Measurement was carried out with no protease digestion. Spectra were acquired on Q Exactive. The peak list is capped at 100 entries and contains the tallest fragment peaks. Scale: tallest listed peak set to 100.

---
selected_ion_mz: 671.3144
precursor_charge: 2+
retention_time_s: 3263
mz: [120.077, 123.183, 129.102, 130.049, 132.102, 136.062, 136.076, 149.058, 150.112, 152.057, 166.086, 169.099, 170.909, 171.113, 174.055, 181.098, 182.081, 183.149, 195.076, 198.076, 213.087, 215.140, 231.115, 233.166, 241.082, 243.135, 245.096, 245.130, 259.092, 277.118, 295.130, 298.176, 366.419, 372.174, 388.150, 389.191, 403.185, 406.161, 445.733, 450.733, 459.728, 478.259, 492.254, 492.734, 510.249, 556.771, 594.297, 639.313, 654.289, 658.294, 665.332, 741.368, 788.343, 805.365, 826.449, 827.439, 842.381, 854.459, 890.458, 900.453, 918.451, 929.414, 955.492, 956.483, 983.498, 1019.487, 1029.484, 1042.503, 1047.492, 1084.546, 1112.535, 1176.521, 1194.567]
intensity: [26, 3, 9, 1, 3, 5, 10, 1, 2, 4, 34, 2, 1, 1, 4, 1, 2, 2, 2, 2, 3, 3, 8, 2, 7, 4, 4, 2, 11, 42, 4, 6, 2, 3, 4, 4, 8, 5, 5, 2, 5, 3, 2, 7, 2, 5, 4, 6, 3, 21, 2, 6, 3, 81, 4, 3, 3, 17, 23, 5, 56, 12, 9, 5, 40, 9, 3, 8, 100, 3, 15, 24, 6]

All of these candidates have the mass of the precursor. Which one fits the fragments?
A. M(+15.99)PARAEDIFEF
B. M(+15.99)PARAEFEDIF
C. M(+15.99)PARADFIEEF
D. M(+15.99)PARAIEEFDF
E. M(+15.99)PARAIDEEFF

C, M(+15.99)PARADFIEEF.

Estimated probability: 99%
Marked peaks: 166.086 = y1; 169.099 = int. PA; 181.098 = b2-64; 215.140 = int. IE-28; 241.082 = int. EE-18; 243.135 = int. IE; 245.096 = b2; 259.092 = int. EE; 277.118 = y2-18; 295.130 = y2; 372.174 = int. IEE; 403.185 = b7^2+; 406.161 = y3-18; 459.728 = b8^2+; 594.297 = b6-64; 639.313 = precursor-64^2+; 658.294 = b6; 741.368 = b7-64; 788.343 = b7-17; 805.365 = b7; 890.458 = a8; 918.451 = b8; 983.498 = b9-64; 1029.484 = b9-18; 1047.492 = b9; 1112.535 = b10-64; 1176.521 = b10; 1194.567 = y10